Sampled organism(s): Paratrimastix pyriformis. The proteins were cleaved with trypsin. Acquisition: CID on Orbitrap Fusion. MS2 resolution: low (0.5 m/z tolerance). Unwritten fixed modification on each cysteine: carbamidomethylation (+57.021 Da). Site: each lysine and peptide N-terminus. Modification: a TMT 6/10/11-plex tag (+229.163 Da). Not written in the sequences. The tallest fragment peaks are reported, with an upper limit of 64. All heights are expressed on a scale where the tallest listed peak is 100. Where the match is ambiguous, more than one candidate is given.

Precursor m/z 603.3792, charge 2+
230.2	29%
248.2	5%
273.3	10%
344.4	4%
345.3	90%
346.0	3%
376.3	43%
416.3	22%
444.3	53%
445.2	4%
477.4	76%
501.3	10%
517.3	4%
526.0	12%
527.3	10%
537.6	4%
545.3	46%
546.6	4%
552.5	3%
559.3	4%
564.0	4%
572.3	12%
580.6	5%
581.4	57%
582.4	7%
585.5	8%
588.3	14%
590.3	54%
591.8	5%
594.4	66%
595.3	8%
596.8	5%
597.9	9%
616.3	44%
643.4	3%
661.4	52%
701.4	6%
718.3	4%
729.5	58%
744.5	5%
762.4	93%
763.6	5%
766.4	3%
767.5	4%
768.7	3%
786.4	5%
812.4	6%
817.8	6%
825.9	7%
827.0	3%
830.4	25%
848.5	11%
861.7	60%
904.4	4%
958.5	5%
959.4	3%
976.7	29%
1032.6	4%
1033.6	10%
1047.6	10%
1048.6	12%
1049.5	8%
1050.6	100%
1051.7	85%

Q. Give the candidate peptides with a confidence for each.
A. DVTALTK (firm, 99%)

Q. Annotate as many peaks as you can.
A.
- y5, 762.4
- b1, 345.3
- y2, 477.4
- parent-H2O++, 594.4
- y6, 861.7
- b5, 729.5
- y3, 590.3
- b2, 444.3
- y4, 661.4
- b3, 545.3
- b4, 616.3
- y1, 376.3
- b6, 830.4
- a2, 416.3
- a4, 588.3
- y3-H2O, 572.3
- b3-H2O, 527.3
- y5-H2O, 744.5
- y5 isotope, 763.6
- a3, 517.3
- b2 isotope, 445.2
- y4-H2O, 643.4

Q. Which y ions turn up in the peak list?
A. y1, y2, y3, y4, y5 and y6.